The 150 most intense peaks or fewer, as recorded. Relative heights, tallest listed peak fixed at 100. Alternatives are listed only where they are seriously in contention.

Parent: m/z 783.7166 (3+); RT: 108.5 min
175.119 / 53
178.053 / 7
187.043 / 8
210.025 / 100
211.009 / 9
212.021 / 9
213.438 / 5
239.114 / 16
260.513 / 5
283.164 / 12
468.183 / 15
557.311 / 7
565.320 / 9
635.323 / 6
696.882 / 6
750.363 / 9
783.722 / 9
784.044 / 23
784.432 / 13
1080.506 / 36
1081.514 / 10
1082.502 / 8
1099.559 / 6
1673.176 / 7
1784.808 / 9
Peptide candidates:
  HTNDERLVDAVNFASDAYRR: 0.90
Mods: none
Matched intensity: 44%
Bonds covered: 5 of 19
Protein's organism: Leishmania tarentolae
Neutral mass: 2348.128 Da
Ions assigned: 175.119 y1; 239.114 b2; 283.164 y4 2+; 468.183 b4; 565.320 y4; 635.323 y11 2+; 1080.506 b9; 1081.514 b9 M+1; 1082.502 y9-NH3; 1784.808 b16

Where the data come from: Species listed for the study: Leishmania tarentolae and Trypanosoma cruzi cruzi. Proteins precipitated in cold ammonium acetate/methanol, digested with trypsin, analysed by nanoLC-MS/MS on a Q Exactive Plus with EASY-nanoLC 1000, label-free. The proteins underwent trypsin digestion.